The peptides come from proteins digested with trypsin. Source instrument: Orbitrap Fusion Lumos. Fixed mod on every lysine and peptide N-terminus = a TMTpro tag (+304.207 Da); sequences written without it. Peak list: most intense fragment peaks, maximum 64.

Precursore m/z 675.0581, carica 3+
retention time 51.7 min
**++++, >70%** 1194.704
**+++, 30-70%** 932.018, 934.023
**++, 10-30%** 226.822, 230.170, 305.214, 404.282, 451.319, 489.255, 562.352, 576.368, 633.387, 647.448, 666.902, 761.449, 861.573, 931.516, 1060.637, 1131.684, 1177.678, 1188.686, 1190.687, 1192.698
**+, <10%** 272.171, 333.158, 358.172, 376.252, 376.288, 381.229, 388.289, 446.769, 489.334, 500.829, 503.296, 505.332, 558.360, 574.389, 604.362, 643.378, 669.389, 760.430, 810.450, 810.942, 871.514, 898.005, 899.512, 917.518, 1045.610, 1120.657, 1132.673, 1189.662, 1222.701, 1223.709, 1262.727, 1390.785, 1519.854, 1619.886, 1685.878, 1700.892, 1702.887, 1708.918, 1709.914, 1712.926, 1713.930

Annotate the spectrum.
272.171: y2; 1060.637: y7; 1131.684: y8; 1262.727: y9; 1390.785: y10; 1619.886: y12; 810.450: y12(2+); 404.282: b1; 505.332: b2; 633.387: b3; 761.449: b4; 376.288: a1; 669.389: p-17(3+); 305.214: intact tag

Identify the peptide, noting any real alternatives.
VTQQMAGVAEKPR
Match probability: 99%
Competing matches: nothing close

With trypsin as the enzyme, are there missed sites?
It has none.